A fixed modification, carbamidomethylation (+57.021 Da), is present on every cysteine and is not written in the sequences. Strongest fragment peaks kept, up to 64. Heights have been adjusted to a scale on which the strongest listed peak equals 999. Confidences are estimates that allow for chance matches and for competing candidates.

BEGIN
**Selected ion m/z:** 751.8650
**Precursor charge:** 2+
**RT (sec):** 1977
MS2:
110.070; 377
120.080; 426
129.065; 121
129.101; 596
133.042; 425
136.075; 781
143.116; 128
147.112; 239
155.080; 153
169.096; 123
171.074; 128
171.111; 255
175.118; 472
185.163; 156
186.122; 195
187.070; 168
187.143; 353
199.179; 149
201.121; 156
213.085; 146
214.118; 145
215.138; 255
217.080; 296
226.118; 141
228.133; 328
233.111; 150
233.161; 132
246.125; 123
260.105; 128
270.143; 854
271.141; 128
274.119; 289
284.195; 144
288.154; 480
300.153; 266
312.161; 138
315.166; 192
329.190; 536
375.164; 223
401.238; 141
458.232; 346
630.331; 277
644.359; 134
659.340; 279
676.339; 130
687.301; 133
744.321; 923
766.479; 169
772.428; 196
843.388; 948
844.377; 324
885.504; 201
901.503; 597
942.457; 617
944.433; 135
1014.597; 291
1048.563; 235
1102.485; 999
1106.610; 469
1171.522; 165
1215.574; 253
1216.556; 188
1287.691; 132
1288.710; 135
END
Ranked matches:
* SSLLCVVGNDEPGR	0.99
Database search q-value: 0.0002
Neutral mass: 1501.715 Da
Order taken from the database: S1-L3, N9-D10, P12-G13
Peak labels: 175.118 y1; 329.190 y3; 458.232 y4; 687.301 y6; 744.321 y7; 843.388 y8; 942.457 y9; 1102.485 y10; 1215.574 y11; 288.154 b3; 401.238 b4; 312.161 y3-NH3; 270.143 b3-H2O; 133.042 immonium C(cam)

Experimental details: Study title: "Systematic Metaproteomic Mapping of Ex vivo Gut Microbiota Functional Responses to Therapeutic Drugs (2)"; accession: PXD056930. Conditions of this sample: organism: human gut metagenome; material: feces (ex vivo cultured gut microbiota). Enzyme: trypsin. The fragmentation method was HCD, and the measurements were made on Orbitrap Exploris 480.